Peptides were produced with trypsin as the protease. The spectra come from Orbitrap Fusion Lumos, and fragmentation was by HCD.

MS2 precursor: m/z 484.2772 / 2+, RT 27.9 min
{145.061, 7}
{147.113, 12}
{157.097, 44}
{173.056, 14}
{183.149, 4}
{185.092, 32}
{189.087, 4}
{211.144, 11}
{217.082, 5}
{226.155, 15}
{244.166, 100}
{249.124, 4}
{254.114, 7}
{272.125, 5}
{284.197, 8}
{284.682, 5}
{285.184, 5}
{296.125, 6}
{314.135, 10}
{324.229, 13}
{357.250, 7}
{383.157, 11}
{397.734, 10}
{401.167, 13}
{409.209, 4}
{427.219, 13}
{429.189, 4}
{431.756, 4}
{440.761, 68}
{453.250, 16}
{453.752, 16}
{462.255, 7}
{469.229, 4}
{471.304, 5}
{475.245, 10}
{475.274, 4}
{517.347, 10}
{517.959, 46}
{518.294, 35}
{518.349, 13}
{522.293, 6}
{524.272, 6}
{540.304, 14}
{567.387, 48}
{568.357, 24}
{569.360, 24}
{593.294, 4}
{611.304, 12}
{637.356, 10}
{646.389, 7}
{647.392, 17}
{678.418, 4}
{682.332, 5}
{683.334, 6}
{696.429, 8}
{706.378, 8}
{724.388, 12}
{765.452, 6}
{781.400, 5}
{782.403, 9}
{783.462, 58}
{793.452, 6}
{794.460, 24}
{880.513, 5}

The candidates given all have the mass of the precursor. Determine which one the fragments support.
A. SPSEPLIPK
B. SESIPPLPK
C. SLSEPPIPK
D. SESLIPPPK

Answer: A
Ion types: b and y; matched: 14 for A, 8 for B, 7 for C and 6 for D.

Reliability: firm, 99%
Annotation: 147.113 is y1; 244.166 is y2; 357.250 is y3; 567.387 is y5; 284.197 is y5^2; 696.429 is y6; 783.462 is y7; 880.513 is y8; 440.761 is y8^2; 185.092 is b2; 272.125 is b3; 401.167 is b4; 611.304 is b6; 724.388 is b7; 226.155 is y2-18; 678.418 is y6-18; 765.452 is y7-18; 431.756 is y8-18^2; 254.114 is b3-18; 383.157 is b4-18; 593.294 is b6-18; 706.378 is b7-18; 157.097 is a2; 475.274 is p-18^2; 183.149 is internal PL-28; 189.087 is internal SE-28; 211.144 is internal PL; 217.082 is internal SE; 296.125 is internal PSE-18; 314.135 is internal PSE; 324.229 is internal PLI; 427.219 is internal SEPL; 524.272 is internal PSEPL; 637.356 is internal PSEPLI
Likely co-fragmented peptide: GSHFPVGVVPPRAK [z=3] - 145.061 is b2; 429.189 is b4; 471.304 is y4; 568.357 is y5; 682.332 is b7; 781.400 is b8